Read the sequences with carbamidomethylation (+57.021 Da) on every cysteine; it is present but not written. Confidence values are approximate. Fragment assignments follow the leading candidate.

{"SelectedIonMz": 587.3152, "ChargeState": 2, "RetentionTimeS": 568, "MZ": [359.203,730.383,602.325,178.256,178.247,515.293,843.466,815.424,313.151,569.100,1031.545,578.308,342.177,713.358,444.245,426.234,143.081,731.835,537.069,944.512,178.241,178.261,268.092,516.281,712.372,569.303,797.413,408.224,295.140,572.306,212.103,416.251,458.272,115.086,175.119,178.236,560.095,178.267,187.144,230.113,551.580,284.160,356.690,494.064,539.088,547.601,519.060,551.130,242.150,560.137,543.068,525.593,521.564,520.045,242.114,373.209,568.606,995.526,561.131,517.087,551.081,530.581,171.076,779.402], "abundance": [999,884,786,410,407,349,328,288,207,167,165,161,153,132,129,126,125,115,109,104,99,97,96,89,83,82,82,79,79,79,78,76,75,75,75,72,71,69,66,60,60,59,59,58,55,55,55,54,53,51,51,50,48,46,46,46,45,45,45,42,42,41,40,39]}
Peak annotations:
ion	m/z
a2	115.086
b2	143.081
y1	175.119
b3-H2O	212.103
b3	230.113
int(LQ)	242.150
int(VPS)	284.160
b4-H2O	313.151
y3-NH3	342.177
y7-H2O++	356.690
y3	359.203
int(ASTL)	373.209
a5	416.251
b5-H2O	426.234
b5	444.245
y4	458.272
y5	515.293
y10++	516.281
b6	572.306
prec-H2O++	578.308
y6	602.325
y7-H2O	712.372
y7-NH3	713.358
y7	730.383
b9-H2O	797.413
b9	815.424
y8	843.466
y9	944.512
y10	1031.545
Rank 1: AASTLQSGVPSR
Estimated confidence: 99%
Modifications: none
Formula: C48H84N16O18
Share of listed intensity explained: 66%
Bonds covered: 9 of 11
Measured neutral mass: 1172.616 Da
Termini: one end was not made by the enzyme

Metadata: The sample was obtained from Homo sapiens. Conditions of this sample: material: blood plasma IgG; clinical group: healthy control. Peptides were generated by digestion with trypsin. The instrument was Orbitrap Fusion Lumos, and the fragmentation method was HCD.